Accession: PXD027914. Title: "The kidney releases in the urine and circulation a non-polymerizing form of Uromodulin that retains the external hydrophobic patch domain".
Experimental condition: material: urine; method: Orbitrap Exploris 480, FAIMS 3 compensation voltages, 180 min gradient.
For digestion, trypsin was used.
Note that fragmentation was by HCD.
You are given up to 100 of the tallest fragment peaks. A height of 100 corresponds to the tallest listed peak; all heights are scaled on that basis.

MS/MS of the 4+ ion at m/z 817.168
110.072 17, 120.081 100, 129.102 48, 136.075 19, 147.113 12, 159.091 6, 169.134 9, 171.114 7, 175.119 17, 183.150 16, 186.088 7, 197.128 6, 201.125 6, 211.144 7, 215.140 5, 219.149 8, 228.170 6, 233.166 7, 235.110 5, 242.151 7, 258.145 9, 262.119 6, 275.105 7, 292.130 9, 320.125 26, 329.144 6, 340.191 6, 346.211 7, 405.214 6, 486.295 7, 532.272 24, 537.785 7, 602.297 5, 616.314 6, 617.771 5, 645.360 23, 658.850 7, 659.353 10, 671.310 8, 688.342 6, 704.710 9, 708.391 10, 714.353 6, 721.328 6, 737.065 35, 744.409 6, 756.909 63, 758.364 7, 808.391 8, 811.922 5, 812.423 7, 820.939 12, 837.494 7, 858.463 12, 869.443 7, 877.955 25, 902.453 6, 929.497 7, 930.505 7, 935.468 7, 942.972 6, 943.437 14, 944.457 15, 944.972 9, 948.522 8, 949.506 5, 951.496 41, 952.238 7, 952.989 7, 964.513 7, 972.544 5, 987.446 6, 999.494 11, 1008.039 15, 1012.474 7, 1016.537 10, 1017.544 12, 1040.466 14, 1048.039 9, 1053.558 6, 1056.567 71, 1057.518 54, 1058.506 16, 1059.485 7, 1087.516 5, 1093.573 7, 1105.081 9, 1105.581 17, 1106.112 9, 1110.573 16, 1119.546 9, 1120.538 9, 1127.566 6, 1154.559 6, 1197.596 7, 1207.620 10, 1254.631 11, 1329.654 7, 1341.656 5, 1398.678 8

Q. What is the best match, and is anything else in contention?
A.
1. VKLEDENDNPPIFNQPVIELSVSENNRR: 99%

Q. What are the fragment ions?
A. 175.12 y1, 688.34 y5, 537.79 y9 2+, 602.30 y10 2+, 658.85 y11 2+, 708.39 y12 2+, 756.91 y13 2+, 820.94 y14 2+, 877.96 y15 2+, 951.50 y16 2+, 1008.04 y17 2+, 1056.57 y18 2+, 704.71 y18 3+, 1105.08 y19 2+, 737.07 y19 3+, 1398.68 y24 2+, 228.17 b2, 943.44 b8, 671.31 y5-NH3, 758.36 y6-NH3, 944.46 y8-NH3, 811.92 y14-H2O 2+, 812.42 y14-NH3 2+, 869.44 y15-NH3 2+, 942.97 y16-NH3 2+, 1048.04 y18-NH3 2+, 211.14 b2-NH3, 1040.47 b9-NH3, 169.13 int(PV-CO), 197.13 int(PV), 201.13 int(LS), 262.12 int(FN), 120.08 Imm-F, 659.35 y11 2+ iso1, 1105.58 y19 2+ iso1